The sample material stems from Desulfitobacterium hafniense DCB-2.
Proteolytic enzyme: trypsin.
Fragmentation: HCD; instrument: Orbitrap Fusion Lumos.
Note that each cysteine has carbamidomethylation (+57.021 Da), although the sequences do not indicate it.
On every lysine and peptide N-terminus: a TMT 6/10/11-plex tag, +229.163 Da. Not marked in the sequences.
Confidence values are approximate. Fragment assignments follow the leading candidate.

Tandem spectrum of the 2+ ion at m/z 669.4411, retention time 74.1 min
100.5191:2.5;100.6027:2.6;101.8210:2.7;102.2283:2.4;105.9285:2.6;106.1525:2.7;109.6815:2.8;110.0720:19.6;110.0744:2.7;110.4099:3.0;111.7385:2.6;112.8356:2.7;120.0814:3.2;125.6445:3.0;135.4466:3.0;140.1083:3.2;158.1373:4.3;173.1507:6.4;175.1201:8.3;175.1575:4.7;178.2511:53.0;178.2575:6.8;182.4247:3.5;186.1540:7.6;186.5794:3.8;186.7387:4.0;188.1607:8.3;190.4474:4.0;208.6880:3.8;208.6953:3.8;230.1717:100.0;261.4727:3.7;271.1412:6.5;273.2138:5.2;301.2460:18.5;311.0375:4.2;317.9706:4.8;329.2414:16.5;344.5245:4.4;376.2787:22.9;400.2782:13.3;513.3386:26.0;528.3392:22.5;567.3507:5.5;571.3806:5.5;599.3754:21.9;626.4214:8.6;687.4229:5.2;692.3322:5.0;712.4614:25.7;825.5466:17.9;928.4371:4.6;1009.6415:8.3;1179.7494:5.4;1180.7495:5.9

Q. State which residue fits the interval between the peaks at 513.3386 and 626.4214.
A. Spacing 113.0828 -> leucine or isoleucine (L/I), residue mass 113.0841.

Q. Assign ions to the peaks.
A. 376.2787 is y1 +K | 513.3386 is y2 +H | 626.4214 is y3 +I | 1009.6415 is y7 | 329.2414 is b1 +V | 400.2782 is b2 +A | 528.3392 is b3 +Q | 599.3754 is b4 +A | 712.4614 is b5 +L | 825.5466 is b6 +I | 301.2460 is a1 | 571.3806 is a4 | 271.1412 is int AQA | 110.0720 is Imm-H | 230.1717 is whole tag

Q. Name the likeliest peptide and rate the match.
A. VAQALIHK [0.99]

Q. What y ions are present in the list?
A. y1, y2, y3 and y7.